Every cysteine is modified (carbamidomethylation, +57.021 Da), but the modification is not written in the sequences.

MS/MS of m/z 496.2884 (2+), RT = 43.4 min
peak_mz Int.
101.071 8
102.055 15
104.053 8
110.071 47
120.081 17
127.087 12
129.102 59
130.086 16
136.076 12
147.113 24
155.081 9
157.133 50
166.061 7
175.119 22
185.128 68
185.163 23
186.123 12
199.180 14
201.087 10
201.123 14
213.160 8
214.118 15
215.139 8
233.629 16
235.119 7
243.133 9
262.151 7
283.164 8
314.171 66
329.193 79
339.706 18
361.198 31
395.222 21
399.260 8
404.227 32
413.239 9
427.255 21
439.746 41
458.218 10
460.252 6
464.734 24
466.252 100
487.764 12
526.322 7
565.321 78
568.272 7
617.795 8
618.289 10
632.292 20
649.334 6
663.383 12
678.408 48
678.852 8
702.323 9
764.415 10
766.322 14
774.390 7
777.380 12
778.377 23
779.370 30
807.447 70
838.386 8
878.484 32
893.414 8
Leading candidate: LAELVHPGR [very strong, 99%]
Mods: none
Elemental formula: C44H74N14O12
Calculated monoisotopic mass: 990.5611 Da
Share of listed intensity explained: 67%
Bond coverage: 7 of 8
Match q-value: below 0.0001
From protein: Ribosome-binding ATPase YchF (ychF, A0A412Y1B9)
Protein's organism: Bacteroides intestinalis
Measured neutral mass: 990.562 Da
Peak labels: 102.055 (Imm-E), 110.071 (Imm-H), 127.087 (PG-CO internal), 155.081 (PG internal), 157.133 (a2), 175.119 (y1), 185.128 (b2), 185.163 (LV-CO internal), 201.087 (AE internal), 213.160 (LV internal), 215.139 (EL-CO internal), 233.629 (y4²⁺), 235.119 (HP internal), 243.133 (EL internal), 283.164 (y5²⁺), 314.171 (b3), 329.193 (y3), 339.706 (y6²⁺), 395.222 (y7-H2O²⁺), 399.260 (a4), 404.227 (y7²⁺), 413.239 (AELV internal), 427.255 (b4), 439.746 (y8²⁺), 466.252 (y4), 526.322 (b5), 565.321 (y5), 663.383 (b6), 678.408 (y6), 807.447 (y7), 878.484 (y8)

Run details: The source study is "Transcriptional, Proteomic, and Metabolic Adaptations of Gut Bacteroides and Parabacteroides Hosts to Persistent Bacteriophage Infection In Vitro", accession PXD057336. Proteins were proteolysed with trypsin. MS/MS on Orbitrap Exploris 480, fragmentation by HCD.